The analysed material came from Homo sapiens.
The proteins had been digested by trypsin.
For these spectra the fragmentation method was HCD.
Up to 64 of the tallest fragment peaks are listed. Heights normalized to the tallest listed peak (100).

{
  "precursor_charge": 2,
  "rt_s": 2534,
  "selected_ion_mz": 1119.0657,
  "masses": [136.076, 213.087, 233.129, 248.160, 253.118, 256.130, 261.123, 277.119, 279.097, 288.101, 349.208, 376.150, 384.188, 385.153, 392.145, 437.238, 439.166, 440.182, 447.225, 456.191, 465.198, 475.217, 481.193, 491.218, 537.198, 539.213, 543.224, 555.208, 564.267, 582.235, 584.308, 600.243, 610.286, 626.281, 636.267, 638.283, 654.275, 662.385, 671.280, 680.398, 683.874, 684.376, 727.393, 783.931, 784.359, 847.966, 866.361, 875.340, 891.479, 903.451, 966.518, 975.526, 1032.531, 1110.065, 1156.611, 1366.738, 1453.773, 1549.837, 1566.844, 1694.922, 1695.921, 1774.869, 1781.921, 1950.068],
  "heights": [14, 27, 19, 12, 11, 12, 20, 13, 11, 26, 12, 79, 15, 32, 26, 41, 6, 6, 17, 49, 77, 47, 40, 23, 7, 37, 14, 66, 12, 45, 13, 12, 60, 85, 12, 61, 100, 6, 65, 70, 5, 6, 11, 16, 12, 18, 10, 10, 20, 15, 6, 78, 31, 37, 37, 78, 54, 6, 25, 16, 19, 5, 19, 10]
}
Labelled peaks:
- y2 +TK, 248.16
- y3 +T, 349.21
- y9, 903.45
- y11 +PR, 1156.61
- y13 +PL, 1366.74
- y13^2, 683.87
- y14 +S, 1453.77
- y14^2, 727.39
- y15 +L, 1566.84
- y15^2, 783.93
- y17 +GA, 1694.92
- y17^2, 847.97
- y18 +S, 1781.92
- y18^2, 891.48
- y20 +PA, 1950.07
- y20^2, 975.53
- y21^2 +N, 1032.53
- b2 +(ac)-MN, 288.10
- b3 +P, 385.15
- b4 +A, 456.19
- b5 +S, 543.22
- b6 +G, 600.24
- b7 +A, 671.28
- b8 +L, 784.36
- b18, 1774.87
- y15-17, 1549.84
- y20-18^2, 966.52
- b4-17, 439.17
- b6-18, 582.24
- prec-18^2, 1110.07
- internal PAS, 256.13
- internal PASGA, 384.19
- y13^2 isotope, 684.38
- y17 isotope, 1695.92
Shortlist:
- (ac)-MNPASGALSPLPRPNGTANTTK, probability 99%
Elemental formula: C94H157N29O32S; Calculated monoisotopic mass: 2236.1270 Da; Error: -4.5 ppm; Matched intensity: 45%; Order not fixed by the main ion series: P10-L11, P12-R13, P14-A18, T21-K22